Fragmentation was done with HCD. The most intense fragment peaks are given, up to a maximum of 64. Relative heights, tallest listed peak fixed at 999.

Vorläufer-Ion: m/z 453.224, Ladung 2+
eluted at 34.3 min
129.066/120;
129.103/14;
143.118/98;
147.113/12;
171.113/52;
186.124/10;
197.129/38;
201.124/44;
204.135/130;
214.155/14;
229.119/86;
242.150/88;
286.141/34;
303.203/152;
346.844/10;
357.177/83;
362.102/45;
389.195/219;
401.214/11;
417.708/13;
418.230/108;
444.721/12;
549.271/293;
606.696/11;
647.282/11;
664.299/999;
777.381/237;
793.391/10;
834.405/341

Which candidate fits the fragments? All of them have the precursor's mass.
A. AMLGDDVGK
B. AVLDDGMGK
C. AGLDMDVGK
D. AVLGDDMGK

It is C, AGLDMDVGK.

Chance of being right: 99%
Peaks accounted for:
m/z 129.066: b(2)
m/z 129.103: y(1)-H2O
m/z 143.118: internal GL-CO
m/z 147.113: y(1)
m/z 171.113: internal GL
m/z 186.124: y(2)-H2O
m/z 201.124: internal LD-CO
m/z 204.135: y(2)
m/z 214.155: a(3)
m/z 229.119: internal LD
m/z 242.150: b(3)
m/z 286.141: internal GLD
m/z 303.203: y(3)
m/z 357.177: b(4)
m/z 362.102: internal DMD
m/z 389.195: y(7)²⁺
m/z 417.708: y(8)²⁺
m/z 418.230: y(4)
m/z 549.271: y(5)
m/z 664.299: y(6)
m/z 777.381: y(7)
m/z 834.405: y(8)